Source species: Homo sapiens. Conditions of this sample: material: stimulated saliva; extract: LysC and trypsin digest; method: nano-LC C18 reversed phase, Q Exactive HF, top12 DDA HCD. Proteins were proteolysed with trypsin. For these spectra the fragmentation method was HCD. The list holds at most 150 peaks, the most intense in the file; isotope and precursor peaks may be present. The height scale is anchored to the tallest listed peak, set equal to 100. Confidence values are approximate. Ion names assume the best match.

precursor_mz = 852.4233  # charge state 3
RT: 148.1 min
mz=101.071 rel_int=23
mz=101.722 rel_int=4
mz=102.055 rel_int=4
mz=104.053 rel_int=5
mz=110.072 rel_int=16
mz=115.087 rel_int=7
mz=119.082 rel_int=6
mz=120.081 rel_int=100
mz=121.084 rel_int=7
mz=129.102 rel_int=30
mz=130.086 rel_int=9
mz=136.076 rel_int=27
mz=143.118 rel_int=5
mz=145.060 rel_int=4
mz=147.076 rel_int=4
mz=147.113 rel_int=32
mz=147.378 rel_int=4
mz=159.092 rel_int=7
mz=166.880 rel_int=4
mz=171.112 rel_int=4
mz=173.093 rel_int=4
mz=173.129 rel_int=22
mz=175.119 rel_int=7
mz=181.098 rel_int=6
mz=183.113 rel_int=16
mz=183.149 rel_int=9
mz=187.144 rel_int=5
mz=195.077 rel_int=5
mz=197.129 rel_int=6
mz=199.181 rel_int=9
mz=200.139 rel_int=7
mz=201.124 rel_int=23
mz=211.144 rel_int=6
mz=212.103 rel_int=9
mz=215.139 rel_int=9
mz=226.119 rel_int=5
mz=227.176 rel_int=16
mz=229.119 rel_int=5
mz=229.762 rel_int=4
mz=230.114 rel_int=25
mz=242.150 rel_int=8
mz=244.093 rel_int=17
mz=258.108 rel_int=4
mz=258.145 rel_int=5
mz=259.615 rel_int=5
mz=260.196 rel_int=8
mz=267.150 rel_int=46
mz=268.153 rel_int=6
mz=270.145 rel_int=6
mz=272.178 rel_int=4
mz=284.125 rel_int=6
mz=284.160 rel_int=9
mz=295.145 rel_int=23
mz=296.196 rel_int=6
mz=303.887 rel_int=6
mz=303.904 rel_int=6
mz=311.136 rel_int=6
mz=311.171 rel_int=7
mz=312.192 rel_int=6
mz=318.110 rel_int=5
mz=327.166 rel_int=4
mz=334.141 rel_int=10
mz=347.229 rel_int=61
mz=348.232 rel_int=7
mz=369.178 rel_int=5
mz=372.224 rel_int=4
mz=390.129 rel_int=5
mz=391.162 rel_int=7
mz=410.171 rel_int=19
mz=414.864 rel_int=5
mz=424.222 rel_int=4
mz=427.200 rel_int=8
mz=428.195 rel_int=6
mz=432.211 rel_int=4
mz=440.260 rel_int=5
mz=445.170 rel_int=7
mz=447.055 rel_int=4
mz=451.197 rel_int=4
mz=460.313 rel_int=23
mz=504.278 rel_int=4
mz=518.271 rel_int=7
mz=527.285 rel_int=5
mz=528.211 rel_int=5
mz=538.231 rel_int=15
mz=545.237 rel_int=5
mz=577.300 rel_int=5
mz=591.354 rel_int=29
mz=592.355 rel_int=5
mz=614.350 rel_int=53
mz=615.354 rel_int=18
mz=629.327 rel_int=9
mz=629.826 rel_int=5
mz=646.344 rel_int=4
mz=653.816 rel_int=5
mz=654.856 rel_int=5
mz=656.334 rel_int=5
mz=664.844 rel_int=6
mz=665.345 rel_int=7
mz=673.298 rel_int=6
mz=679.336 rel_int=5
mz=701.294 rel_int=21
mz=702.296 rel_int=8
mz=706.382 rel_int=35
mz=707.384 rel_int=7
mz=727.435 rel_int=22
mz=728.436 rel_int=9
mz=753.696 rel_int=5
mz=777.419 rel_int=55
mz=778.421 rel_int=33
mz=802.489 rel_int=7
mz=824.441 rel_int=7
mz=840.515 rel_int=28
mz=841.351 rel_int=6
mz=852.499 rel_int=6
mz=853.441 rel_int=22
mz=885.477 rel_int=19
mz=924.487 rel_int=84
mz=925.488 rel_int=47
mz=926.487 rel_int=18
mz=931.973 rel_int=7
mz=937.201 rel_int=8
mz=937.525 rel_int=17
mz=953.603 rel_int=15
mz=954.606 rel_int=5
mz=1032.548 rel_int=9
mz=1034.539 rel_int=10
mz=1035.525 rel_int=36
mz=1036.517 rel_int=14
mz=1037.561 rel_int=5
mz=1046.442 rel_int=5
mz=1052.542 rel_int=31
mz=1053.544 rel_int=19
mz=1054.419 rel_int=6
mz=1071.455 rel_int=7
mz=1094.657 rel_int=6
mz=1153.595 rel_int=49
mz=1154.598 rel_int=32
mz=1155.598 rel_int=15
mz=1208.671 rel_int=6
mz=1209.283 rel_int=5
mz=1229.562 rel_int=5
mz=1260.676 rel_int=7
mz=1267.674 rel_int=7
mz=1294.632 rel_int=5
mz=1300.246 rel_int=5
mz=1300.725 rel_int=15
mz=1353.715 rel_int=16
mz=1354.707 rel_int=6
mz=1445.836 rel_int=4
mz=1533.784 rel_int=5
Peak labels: 147.113: y1, 260.196: y2, 347.229: y3, 460.313: y4, 591.354: y5, 706.382: y6, 777.419: y7, 924.487: y8, 1052.542: y9, 1153.595: y10, 577.300: y10^2+, 1353.715: y12, 295.145: b2, 410.171: b3, 538.231: b4, 701.294: b5, 545.237: b9^2+, 129.102: y1-H2O, 130.086: y1-NH3, 1034.539: y9-H2O, 1035.525: y9-NH3, 841.351: b6-NH3, 1071.455: b9-H2O, 267.150: a2, 673.298: a5, 145.060: SG internal, 173.129: SL-CO internal, 183.113: SL-H2O internal, 187.144: LT-CO internal, 197.129: LT-H2O internal, 201.124: SL internal, 212.103: TQ-H2O internal, 215.139: LT internal, 230.114: TQ internal, 244.093: DQ internal, 258.145: GSL internal, 318.110: ADM internal, 334.141: FAD internal, 391.162: FDQ internal, 101.071: imm Q, 104.053: imm M, 120.081: imm F, 136.076: imm Y, 121.084: imm F isotope, 268.153: a2 isotope, 348.232: y3 isotope, 592.355: y5 isotope, 702.296: b5 isotope, 707.384: y6 isotope, 778.421: y7 isotope, 925.488: y8 isotope, 926.487: y8 2nd isotope, 1053.544: y9 isotope, 1154.598: y10 isotope, 1155.598: y10 2nd isotope, 1354.707: y12 isotope
ID: FFDQYR(cit)SGSLSLTQFADMISLK [very likely, 90%] / FFDQ(deam)YRSGSLSLTQFADMISLK [long shot, 5%]
Molecular formula: C116H175N27O36S
Calculated mass: 2554.2414 Da
Explained intensity: 62%
Bond coverage: 16 of 21
Neutral mass: 2554.248 Da
Order taken from the database: R6-S9, S11-L12